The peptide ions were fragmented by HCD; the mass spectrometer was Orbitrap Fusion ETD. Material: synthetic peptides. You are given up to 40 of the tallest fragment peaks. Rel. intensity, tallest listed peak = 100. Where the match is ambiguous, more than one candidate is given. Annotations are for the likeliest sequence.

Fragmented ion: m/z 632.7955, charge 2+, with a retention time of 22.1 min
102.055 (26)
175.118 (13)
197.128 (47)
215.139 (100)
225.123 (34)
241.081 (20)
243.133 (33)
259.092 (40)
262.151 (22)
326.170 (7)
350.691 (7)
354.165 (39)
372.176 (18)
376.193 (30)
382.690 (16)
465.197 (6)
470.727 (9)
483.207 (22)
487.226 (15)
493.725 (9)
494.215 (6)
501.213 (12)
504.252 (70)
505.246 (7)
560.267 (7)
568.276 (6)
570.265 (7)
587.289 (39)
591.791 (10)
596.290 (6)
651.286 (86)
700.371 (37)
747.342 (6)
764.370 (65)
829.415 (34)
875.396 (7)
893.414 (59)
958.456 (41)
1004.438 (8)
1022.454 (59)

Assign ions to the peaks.
175.118 y1 +R; 262.151 y2 +S; 376.193 y3 +N; 504.252 y4 +Q; 651.286 y5 +M(ox); 764.370 y6 +L; 382.690 y6++; 893.414 y7 +E; 1022.454 y8 +E; 568.276 y9++ +L; 243.133 b2 +EL; 372.176 b3 +E; 487.226 y4-NH3; 587.289 y5-CH4SO; 700.371 y6-CH4SO; 747.342 y6-NH3; 350.691 y6-CH4SO++; 829.415 y7-CH4SO; 875.396 y7-H2O; 958.456 y8-CH4SO; 1004.438 y8-H2O; 225.123 b2-H2O; 354.165 b3-H2O; 483.207 b4-H2O; 596.290 b5-H2O; 102.055 a1; 215.139 a2; 241.081 internal-EE-H2O; 259.092 internal-EE; 505.246 y4 isotope

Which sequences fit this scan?
ELEELM(ox)QNSR (almost certain)

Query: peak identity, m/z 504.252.
The m/z 504.252 peak is y4, meaning the last 4 residues (QNSR), charge 1+.

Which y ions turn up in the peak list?
y1, y2, y3, y4, y5, y6, y7, y8 and y9.

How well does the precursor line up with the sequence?
Calculated m/z 632.7955 implies an error of -0.1 ppm.